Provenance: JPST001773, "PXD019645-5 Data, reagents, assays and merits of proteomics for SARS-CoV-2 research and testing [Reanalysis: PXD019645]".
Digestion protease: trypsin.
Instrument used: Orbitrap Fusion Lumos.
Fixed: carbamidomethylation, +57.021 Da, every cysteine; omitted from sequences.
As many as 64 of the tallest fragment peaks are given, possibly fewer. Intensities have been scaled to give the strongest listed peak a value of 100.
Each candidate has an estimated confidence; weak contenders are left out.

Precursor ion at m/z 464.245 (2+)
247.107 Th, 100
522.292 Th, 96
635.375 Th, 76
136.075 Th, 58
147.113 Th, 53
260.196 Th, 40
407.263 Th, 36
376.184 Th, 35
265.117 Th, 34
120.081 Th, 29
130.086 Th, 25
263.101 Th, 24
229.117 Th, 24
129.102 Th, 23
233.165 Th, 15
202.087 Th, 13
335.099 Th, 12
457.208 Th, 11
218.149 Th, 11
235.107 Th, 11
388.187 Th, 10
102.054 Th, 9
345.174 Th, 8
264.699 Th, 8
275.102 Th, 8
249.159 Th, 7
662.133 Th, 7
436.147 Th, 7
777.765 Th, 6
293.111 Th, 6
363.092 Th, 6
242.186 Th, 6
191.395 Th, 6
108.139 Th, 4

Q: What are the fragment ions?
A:
m/z 147.113: y1 +K
m/z 260.196: y2 +I
m/z 407.263: y3 +F
m/z 522.292: y4 +D
m/z 635.375: y5 +L
m/z 293.111: b2 +EY
m/z 129.102: y1-H2O
m/z 130.086: y1-NH3
m/z 242.186: y2-H2O
m/z 275.102: b2-H2O
m/z 388.187: b3-H2O
m/z 102.054: a1
m/z 265.117: a2
m/z 229.117: internal LD
m/z 235.107: internal DF-CO
m/z 263.101: internal DF
m/z 376.184: internal LDF
m/z 120.081: Imm-F
m/z 136.075: Imm-Y

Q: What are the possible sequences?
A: EYLDFIK
Chance of being right: 0.98

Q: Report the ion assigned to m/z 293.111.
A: The annotation at m/z 293.111 is b2, which stands for the first 2 residues (EY), charge 1+.

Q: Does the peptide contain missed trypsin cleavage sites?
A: Missed sites: 0.

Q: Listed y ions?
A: y1, y2, y3, y4 and y5.

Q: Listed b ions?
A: b2.